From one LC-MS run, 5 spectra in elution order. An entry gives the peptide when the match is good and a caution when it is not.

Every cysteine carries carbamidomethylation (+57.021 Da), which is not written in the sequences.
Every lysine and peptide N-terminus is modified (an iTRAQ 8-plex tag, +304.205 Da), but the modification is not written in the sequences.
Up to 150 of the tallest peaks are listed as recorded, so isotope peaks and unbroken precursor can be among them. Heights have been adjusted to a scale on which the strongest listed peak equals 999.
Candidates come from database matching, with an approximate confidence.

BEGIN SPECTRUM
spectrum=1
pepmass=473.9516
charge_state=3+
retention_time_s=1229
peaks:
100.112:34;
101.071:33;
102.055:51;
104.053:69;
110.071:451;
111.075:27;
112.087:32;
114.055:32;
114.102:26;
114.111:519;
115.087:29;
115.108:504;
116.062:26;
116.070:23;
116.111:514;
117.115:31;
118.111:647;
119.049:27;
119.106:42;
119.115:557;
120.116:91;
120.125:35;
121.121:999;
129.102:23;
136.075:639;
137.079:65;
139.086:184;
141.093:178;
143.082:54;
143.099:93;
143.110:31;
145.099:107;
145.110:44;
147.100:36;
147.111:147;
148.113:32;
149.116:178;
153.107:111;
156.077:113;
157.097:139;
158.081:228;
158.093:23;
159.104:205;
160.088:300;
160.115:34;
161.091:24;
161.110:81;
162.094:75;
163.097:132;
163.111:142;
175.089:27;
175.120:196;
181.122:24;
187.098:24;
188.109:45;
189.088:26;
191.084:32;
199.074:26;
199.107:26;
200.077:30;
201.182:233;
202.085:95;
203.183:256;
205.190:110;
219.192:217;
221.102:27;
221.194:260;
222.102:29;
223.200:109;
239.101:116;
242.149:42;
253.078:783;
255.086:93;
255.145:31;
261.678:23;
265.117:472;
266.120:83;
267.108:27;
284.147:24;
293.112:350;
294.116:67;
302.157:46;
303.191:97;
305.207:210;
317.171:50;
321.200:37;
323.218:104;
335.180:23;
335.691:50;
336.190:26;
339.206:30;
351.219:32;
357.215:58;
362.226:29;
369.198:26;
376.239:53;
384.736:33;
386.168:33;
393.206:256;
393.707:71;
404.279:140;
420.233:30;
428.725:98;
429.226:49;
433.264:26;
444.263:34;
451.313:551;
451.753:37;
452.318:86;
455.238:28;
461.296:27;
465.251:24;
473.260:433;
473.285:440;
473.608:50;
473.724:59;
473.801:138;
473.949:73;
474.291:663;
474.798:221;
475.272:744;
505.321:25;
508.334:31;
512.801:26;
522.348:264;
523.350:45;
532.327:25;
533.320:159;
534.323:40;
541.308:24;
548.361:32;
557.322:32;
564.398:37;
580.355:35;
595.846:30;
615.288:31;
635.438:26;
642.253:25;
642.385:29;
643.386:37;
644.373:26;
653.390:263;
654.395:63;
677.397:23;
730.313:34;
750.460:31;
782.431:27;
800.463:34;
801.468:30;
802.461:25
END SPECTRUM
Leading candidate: VEHDAIK - strong
Modifications: only the fixed ones; Chemical formula: C49[13C]14H106N16[15N]2O18; Calculated mass: 1418.8343 Da; Species: Penaeus vannamei; Order not shown by the fragments: none
Identified fragments:
immonium E 102.055
immonium H 110.071
immonium H M+1 111.075
tag reporter 114.102
tag reporter 114.111
tag reporter 115.108
tag reporter 116.111
tag reporter 117.115
tag reporter 118.111
tag reporter 119.106
tag reporter 119.115
tag reporter 120.116
tag reporter 121.121
b3++ 335.691
b3++ M+1 336.190
b4++ 393.206
b4++ M+1 393.707
b1 404.279
b5++ 428.725
b5++ M+1 429.226
y5++ 444.263
y1 451.313
y1 M+1 452.318
parent+++ 473.949
a2 505.321
b2 533.320
b2 M+1 534.323
y2 564.398
y3 635.438
a3 642.385
y4 750.460

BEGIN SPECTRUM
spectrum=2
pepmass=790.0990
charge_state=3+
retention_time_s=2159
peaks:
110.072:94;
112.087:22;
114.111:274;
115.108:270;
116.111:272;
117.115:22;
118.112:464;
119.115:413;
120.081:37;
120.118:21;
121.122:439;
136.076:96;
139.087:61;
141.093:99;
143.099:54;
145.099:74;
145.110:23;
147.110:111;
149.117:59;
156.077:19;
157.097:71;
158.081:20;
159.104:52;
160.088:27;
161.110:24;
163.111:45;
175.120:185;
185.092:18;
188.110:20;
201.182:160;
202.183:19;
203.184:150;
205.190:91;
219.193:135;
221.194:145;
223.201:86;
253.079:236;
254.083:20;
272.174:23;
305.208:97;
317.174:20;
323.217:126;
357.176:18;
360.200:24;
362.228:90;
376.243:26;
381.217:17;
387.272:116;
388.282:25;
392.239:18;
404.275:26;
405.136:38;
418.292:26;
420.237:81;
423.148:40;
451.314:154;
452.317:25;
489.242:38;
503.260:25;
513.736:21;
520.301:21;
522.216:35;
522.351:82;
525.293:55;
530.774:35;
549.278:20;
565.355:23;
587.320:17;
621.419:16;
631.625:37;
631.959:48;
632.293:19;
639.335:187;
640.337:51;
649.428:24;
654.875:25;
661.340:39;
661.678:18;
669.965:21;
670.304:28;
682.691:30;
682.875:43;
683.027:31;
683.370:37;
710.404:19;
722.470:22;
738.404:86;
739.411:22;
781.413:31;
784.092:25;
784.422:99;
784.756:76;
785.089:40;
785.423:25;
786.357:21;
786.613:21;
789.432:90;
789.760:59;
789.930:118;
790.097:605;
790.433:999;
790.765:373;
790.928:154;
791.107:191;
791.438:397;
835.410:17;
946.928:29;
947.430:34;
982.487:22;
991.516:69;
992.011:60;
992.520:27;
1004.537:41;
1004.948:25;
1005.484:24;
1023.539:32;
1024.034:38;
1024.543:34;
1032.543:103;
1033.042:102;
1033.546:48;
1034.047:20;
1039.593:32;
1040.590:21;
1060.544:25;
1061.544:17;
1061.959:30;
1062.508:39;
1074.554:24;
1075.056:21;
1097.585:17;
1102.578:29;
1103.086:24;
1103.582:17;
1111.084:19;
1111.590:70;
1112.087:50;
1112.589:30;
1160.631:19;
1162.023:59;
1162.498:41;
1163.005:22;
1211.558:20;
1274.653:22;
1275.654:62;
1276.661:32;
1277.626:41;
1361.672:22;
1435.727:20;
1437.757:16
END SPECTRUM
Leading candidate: unassigned

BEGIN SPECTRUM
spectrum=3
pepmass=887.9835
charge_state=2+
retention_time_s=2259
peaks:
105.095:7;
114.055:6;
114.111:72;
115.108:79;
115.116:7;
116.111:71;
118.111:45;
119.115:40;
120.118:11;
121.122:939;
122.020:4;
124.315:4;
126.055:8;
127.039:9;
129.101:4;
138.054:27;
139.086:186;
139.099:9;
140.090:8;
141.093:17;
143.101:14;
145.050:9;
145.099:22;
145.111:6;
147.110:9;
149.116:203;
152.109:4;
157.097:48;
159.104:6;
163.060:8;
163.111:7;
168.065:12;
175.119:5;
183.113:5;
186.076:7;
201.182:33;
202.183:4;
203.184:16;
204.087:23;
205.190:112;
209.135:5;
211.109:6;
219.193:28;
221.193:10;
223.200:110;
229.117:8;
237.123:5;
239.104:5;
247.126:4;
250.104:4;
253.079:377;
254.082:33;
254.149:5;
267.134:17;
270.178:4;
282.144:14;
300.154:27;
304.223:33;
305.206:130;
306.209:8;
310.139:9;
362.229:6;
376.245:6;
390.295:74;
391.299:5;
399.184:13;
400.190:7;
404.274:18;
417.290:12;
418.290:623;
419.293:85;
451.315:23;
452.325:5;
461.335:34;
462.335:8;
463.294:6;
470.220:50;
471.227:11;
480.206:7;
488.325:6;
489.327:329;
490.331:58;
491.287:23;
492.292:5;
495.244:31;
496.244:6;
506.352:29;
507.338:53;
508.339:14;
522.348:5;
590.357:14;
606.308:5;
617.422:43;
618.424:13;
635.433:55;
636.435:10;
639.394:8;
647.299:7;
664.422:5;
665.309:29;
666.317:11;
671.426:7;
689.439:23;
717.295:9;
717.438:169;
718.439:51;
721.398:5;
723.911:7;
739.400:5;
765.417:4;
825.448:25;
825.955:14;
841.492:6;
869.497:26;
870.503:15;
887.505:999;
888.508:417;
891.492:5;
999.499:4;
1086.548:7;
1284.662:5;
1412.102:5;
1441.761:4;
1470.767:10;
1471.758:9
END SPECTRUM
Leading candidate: WVVSDNMSTK - weak
Identified fragments:
tag reporter 114.111
tag reporter 115.108
tag reporter 115.116
tag reporter 116.111
tag reporter 118.111
tag reporter 119.115
tag reporter 120.118
tag reporter 121.122
y1 451.315
a1 463.294
b1 491.287
b1 M+1 492.292
b2 590.357
y3 639.394
b3-H2O 671.426
b5 891.492
y6 999.499
y7 1086.548
y9 1284.662

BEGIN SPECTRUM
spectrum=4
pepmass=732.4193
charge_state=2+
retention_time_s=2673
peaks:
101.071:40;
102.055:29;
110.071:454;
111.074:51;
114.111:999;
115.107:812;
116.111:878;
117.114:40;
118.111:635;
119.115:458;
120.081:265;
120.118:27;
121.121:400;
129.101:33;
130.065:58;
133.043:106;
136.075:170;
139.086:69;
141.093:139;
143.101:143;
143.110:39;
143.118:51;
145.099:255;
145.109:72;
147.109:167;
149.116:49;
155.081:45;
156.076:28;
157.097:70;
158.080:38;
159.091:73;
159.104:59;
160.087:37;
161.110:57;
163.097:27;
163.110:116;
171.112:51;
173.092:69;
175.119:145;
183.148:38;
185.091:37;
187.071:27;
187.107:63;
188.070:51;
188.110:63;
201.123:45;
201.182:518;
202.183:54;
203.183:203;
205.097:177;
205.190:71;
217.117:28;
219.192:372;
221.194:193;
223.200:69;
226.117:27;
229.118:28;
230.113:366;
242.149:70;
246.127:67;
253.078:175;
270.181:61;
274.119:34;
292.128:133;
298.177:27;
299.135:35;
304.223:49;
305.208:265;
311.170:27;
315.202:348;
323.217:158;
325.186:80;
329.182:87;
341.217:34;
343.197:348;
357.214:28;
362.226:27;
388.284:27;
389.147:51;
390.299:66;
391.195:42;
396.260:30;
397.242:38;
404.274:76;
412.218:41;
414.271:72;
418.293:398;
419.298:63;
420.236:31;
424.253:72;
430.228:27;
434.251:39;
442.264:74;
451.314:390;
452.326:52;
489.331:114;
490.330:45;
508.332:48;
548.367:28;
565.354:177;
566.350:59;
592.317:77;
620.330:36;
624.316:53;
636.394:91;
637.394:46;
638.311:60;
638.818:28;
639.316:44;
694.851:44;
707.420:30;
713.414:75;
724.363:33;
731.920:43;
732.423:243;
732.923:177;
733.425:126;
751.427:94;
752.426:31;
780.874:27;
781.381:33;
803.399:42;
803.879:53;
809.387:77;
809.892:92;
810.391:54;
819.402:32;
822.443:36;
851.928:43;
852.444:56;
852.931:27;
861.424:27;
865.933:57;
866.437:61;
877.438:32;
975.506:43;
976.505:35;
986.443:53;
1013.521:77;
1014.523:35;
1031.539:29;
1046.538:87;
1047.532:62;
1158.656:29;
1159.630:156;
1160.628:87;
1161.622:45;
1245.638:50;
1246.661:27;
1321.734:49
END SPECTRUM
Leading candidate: IAFDFDK - moderate
Identified fragments:
tag reporter 114.111
tag reporter 115.107
tag reporter 116.111
tag reporter 117.114
tag reporter 118.111
tag reporter 119.115
tag reporter 120.118
tag reporter 121.121
a1 390.299
b1 418.293
b1 M+1 419.298
y1 451.314
b2 489.331
b2 M+1 490.330
y2 566.350
b3 636.394
b3 M+1 637.394
y3 713.414
parent++ 732.423
parent++ M+1 732.923
parent++ M+2 733.425
b4 751.427
b4 M+1 752.426
y5 975.506
y5 M+1 976.505
b6 1013.521
b6 M+1 1014.523
y6 1046.538
y6 M+1 1047.532

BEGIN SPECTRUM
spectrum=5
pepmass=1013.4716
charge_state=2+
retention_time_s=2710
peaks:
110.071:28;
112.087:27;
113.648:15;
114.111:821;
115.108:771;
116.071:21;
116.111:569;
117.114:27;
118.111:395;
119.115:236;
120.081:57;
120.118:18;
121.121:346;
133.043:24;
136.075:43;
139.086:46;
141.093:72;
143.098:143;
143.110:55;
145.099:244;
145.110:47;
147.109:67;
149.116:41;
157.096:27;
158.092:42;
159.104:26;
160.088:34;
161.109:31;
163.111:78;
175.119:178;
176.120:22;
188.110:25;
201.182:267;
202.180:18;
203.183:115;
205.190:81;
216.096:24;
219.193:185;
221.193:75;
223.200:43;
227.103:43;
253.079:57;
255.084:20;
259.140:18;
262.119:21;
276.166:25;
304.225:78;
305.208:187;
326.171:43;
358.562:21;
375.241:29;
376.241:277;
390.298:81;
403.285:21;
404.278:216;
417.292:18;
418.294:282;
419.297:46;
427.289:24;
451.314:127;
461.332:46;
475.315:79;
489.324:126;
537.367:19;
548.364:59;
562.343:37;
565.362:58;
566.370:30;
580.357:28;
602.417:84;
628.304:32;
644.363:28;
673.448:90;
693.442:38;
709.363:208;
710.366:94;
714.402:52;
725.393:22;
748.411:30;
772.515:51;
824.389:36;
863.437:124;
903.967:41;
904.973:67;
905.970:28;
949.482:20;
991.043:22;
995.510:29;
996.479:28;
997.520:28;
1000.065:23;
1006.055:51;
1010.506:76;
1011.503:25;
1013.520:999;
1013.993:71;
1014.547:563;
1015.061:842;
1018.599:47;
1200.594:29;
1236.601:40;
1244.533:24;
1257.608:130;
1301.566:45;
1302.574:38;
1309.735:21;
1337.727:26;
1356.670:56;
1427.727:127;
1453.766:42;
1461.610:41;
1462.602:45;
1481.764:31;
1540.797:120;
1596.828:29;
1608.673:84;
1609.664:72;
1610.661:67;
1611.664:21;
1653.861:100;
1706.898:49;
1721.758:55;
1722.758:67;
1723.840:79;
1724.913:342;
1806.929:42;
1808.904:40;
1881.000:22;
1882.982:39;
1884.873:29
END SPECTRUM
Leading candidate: IFCGPCYDSQFATR - strong
Modifications: only the fixed ones; Chemical formula: C82[13C]7H132N23[15N]O26S2; Calculated mass: 2024.9391 Da; Species: Penaeus vannamei; Order not shown by the fragments: P5-Y7, S9-A12
Identified fragments:
immonium R-NH3 112.087
tag reporter 114.111
tag reporter 115.108
tag reporter 116.111
tag reporter 117.114
tag reporter 118.111
tag reporter 119.115
tag reporter 120.118
tag reporter 121.121
immonium C(cam) 133.043
immonium Y 136.075
y1-NH3 158.092
y1 175.119
y1 M+1 176.120
y2-NH3 259.140
y2 276.166
a1 390.298
b1 418.294
b1 M+1 419.297
a2 537.367
b2 565.362
b2 M+1 566.370
y6 709.363
y6 M+1 710.366
b3 725.393
y7 824.389
y10 1244.533
y11 1301.566
y11 M+1 1302.574
y12 1461.610
y12 M+1 1462.602
y13 1608.673
y13 M+1 1609.664
y13 M+2 1610.661
y13 M+3 1611.664

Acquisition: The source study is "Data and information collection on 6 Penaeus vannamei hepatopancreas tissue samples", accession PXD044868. Source organism: Penaeus vannamei. Experimental condition: material: hepatopancreas; treatment: white spot syndrome virus infection; time: 12 h post infection. Digestion of the proteins employed trypsin. MS used: Q Exactive HF.